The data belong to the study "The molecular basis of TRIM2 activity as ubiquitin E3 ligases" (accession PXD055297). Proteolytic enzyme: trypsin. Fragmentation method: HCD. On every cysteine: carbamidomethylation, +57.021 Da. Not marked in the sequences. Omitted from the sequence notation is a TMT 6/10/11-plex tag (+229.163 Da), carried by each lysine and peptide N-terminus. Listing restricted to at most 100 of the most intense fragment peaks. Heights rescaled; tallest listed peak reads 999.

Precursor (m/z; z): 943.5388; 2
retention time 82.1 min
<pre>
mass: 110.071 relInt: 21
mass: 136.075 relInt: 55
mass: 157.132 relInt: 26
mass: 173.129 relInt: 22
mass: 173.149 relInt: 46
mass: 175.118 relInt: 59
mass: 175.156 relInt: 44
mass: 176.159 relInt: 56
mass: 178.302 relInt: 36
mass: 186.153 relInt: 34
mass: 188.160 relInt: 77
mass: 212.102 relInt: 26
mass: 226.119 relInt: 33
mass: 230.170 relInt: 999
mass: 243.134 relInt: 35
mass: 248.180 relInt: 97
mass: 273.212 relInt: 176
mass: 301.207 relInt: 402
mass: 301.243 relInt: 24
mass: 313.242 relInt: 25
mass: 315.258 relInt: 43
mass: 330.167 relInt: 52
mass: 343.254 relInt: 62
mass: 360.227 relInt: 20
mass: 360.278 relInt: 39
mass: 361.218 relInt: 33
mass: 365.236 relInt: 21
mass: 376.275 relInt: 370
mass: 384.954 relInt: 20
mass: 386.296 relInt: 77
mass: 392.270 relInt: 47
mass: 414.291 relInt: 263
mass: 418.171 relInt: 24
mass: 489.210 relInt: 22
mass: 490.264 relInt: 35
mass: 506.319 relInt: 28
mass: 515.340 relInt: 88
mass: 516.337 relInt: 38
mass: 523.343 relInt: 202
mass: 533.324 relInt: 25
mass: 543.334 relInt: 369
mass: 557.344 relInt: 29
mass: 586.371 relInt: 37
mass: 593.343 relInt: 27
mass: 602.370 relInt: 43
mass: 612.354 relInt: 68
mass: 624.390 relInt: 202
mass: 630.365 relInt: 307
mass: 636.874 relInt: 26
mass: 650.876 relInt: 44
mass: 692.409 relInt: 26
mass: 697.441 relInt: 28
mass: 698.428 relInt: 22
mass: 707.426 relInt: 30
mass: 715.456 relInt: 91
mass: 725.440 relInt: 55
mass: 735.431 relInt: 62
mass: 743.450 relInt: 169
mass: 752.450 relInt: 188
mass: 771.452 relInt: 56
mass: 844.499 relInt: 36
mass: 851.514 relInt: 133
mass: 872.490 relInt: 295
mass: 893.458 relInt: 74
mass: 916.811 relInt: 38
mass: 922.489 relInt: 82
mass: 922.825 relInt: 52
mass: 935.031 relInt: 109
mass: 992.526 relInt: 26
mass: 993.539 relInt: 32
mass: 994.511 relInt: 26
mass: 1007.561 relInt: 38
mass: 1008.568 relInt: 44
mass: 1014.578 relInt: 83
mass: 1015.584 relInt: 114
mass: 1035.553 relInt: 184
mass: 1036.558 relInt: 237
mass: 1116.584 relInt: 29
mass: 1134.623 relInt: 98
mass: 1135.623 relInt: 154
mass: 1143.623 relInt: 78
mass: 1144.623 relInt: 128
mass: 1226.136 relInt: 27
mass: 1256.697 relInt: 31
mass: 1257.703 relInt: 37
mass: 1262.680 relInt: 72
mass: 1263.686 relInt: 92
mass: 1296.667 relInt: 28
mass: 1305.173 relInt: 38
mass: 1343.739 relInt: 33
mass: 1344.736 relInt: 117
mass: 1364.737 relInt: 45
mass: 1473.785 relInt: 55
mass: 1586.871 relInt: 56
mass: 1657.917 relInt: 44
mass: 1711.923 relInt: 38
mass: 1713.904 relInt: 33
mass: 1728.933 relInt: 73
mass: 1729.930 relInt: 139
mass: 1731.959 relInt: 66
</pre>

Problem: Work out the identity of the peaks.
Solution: y1 +K (376.275), y2 +F (523.343), y3 +T (624.390), y4 +Q (752.450), y5 +V (851.514), y6 +Y (1014.578), y7 +E (1143.623), y8 +I (1256.697), y9 +S (1343.739), b1 +A (301.207), b2 +L (414.291), b3 +E (543.334), b4 +S (630.365), b5 +I (743.450), b6 +E (872.490), b7 +Y (1035.553), b8 +V (1134.623), b9 +Q (1262.680), y2-NH3 (506.319), b4-H2O (612.354), b5-H2O (725.440), a1 (273.212), a2 (386.296), a3 (515.340), a4 (602.370), a5 (715.456), a6 (844.499), a7 (1007.561), parent-NH3²⁺ (935.031), internal-LE (243.134), internal-LES (330.167), imm. Y (136.075), intact tag (230.170), a7 13C (1008.568), b7 13C (1036.558), y8 13C (1257.703), b9 13C (1263.686)

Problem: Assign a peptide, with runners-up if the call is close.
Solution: ALESIEYVQTFK
Probability correct: 0.99